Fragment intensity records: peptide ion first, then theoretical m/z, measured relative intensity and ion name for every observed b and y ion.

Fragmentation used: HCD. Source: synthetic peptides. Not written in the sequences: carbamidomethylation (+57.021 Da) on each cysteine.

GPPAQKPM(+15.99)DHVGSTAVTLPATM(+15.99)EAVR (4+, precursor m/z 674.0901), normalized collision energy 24
155.0815 = 2% <b2>; 175.1190 = 2% <y1>; 274.1874 = 2% <y2>; 345.2245 = 1% <y3>; 361.6787 = 2% <y6²⁺>; 445.7237 = 100% <y8²⁺>;
474.2671 = 2% <y4>; 497.5734 = 2% <b15³⁺>; 502.2657 = 7% <y9²⁺>; 530.5962 = 2% <b16³⁺>; 564.2787 = 13% <b17³⁺>; 579.3250 = 1% <b6>;
621.3025 = 4% <y5>; 710.3379 = 2% <b14²⁺>; 722.3502 = 8% <y6>; 745.8564 = 17% <b15²⁺>; 793.3873 = 6% <y7>; 795.3907 = 25% <b16²⁺>;
845.9145 = 53% <b17²⁺>; 890.4400 = 96% <y8>; 902.4565 = 42% <b18²⁺>; 986.5015 = 1% <b20²⁺>; 1003.5241 = 2% <y9>; 1104.5718 = 2% <y10>

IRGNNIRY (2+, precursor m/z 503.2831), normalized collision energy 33
182.0812 = 18% <y1>; 270.1924 = 12% <b2>; 278.1535 = 5% <b5²⁺>; 338.1823 = 6% <y2>; 412.7461 = 54% <b7²⁺>; 441.2568 = 5% <b4>;
446.7410 = 14% <y7²⁺>; 451.2664 = 7% <y3>; 555.2997 = 69% <b5>; 565.3093 = 4% <y4>; 668.3839 = 33% <b6>; 679.3522 = 6% <y5>;
736.3737 = 100% <y6>

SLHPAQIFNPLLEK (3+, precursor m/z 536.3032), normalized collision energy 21
147.1128 = 4% <y1>; 201.1234 = 2% <b2>; 276.1554 = 6% <y2>; 300.1918 = 38% <y5²⁺>; 317.6690 = 50% <b6²⁺>; 338.1823 = 10% <b3>;
357.2133 = 22% <y6²⁺>; 374.2110 = 45% <b7²⁺>; 389.2395 = 9% <y3>; 430.7475 = 32% <y7²⁺>; 447.7452 = 46% <b8²⁺>; 487.2895 = 8% <y8²⁺>;
502.3235 = 4% <y4>; 504.7667 = 30% <b9²⁺>; 506.2722 = 6% <b5>; 553.2931 = 3% <b10²⁺>; 599.3763 = 100% <y5>; 609.8351 = 3% <b11²⁺>;
634.3307 = 79% <b6>; 666.3771 = 1% <b12²⁺>; 703.8932 = 2% <y12²⁺>; 713.4192 = 86% <y6>; 747.4148 = 78% <b7>; 860.4876 = 40% <y7>;
894.4832 = 11% <b8>; 973.5717 = 8% <y8>; 1008.5261 = 6% <b9>

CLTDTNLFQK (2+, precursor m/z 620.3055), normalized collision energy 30
147.1128 = 30% <y1>; 274.1220 = 26% <b2>; 275.1714 = 10% <y2>; 375.1697 = 15% <b3>; 422.2398 = 17% <y3>; 535.3239 = 3% <y4>;
649.3668 = 4% <y5>; 750.4145 = 16% <y6>; 865.4414 = 26% <y7>; 966.4891 = 100% <y8>; 1079.5731 = 4% <y9>

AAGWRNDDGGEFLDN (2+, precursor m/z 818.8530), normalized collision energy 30
133.0608 = 12% <y1>; 143.0815 = 7% <b2>; 200.1030 = 3% <b3>; 248.0877 = 19% <y2>; 361.1718 = 11% <y3>; 386.1823 = 2% <b4>;
500.7152 = 4% <b10²⁺>; 508.2402 = 5% <y4>; 542.2834 = 7% <b5>; 565.2365 = 40% <b11²⁺>; 638.7707 = 15% <b12²⁺>; 656.3263 = 4% <b6>;
695.3127 = 2% <b13²⁺>; 752.8262 = 1% <b14²⁺>; 771.3533 = 12% <b7>; 886.3802 = 23% <b8>; 943.4017 = 10% <b9>; 1000.4232 = 16% <b10>;
1129.4657 = 100% <b11>; 1251.5237 = 4% <y11>; 1276.5342 = 49% <b12>; 1389.6182 = 11% <b13>; 1494.6244 = 1% <y13>; 1504.6451 = 2% <b14>

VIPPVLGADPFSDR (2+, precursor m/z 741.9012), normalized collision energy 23
213.1598 = 1% <b2>; 621.2991 = 1% <y5>; 635.8250 = 100% <y12²⁺>; 1270.6426 = 2% <y12>

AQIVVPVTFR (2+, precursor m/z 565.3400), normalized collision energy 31
175.1190 = 4% <y1>; 200.1030 = 100% <b2>; 310.1818 = 5% <y5²⁺>; 313.1870 = 36% <b3>; 359.7159 = 2% <y6²⁺>; 412.2554 = 14% <b4>;
423.2350 = 2% <y3>; 511.3239 = 2% <b5>; 522.3035 = 1% <y4>; 619.3562 = 72% <y5>; 718.4246 = 42% <y6>; 817.4930 = 56% <y7>;
930.5771 = 45% <y8>

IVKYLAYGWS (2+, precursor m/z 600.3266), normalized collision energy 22
106.0499 = 17% <y1>; 213.1598 = 86% <b2>; 292.1292 = 73% <y2>; 341.2547 = 16% <b3>; 349.1506 = 42% <y3>; 426.2549 = 2% <b7²⁺>;
454.7657 = 8% <b8²⁺>; 504.3181 = 19% <b4>; 512.2140 = 56% <y4>; 543.7845 = 5% <y9²⁺>; 547.8053 = 68% <b9²⁺>; 583.2511 = 51% <y5>;
617.4021 = 62% <b5>; 688.4392 = 59% <b6>; 851.5026 = 62% <b7>; 859.3985 = 22% <y7>; 908.5240 = 100% <b8>; 987.4935 = 99% <y8>;
1086.5619 = 13% <y9>; 1094.6033 = 12% <b9>

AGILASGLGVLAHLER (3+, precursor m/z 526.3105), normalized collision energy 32
129.0659 = 5% <b2>; 175.1190 = 18% <y1>; 242.1499 = 71% <b3>; 277.6559 = 7% <y4²⁺>; 304.1616 = 10% <y2>; 355.2340 = 14% <b4>;
369.7165 = 13% <y6²⁺>; 417.2456 = 17% <y3>; 419.2507 = 10% <y7²⁺>; 426.2711 = 4% <b5>; 447.7614 = 29% <y8²⁺>; 504.3035 = 18% <y9²⁺>;
513.3031 = 3% <b6>; 532.8142 = 34% <y10²⁺>; 554.3045 = 36% <y4>; 576.3302 = 77% <y11²⁺>; 611.8488 = 79% <y12²⁺>; 625.3416 = 61% <y5>;
668.3908 = 38% <y13²⁺>; 738.4257 = 95% <y6>; 740.4301 = 4% <b9>; 753.4435 = 5% <y15²⁺>; 837.4941 = 25% <y7>; 894.5156 = 100% <y8>;
1007.5997 = 9% <y9>; 1064.6211 = 12% <y10>; 1151.6531 = 14% <y11>; 1222.6902 = 4% <y12>